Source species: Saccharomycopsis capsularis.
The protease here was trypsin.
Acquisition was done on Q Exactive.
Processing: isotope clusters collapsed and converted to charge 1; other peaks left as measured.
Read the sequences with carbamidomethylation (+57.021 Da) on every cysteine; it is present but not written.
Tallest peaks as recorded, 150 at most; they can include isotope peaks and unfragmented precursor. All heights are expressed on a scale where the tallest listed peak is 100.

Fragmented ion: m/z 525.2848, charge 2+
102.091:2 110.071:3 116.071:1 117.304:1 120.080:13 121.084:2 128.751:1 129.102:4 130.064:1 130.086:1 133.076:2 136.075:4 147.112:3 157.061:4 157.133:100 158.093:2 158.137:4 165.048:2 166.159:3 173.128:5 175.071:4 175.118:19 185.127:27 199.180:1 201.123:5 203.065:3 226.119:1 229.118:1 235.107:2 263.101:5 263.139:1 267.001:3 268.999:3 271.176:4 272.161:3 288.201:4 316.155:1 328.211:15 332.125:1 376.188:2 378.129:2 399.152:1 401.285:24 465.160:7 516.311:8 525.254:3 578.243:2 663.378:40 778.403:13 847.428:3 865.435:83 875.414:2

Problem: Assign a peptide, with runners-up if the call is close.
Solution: ALSDFDIIR (99%)

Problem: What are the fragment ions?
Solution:
175.12 → y1+
288.20 → y2+
401.29 → y3+
516.31 → y4+
663.38 → y5+
778.40 → y6+
865.44 → y7+
185.13 → b2+
272.16 → b3+
158.09 → y1-NH3+
271.18 → y2-NH3+
847.43 → y7-H2O+
157.13 → a2+
173.13 → int LS-CO
175.07 → int SD-CO
201.12 → int LS
203.07 → int SD
229.12 → int DI
235.11 → int DF-CO
263.10 → int DF
378.13 → int DFD
465.16 → int SDFD
120.08 → F immonium
121.08 → F immonium isotope
158.14 → a2+ isotope

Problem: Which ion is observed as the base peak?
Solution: You are looking at a2+ at m/z 157.133, which corresponds to the first 2 residues (AL), charge 1+, minus CO.

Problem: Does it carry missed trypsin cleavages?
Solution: Missed sites: 0.

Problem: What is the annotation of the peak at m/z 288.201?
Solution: Peak m/z 288.201 -> y2+: the last 2 residues (IR), charge 1+.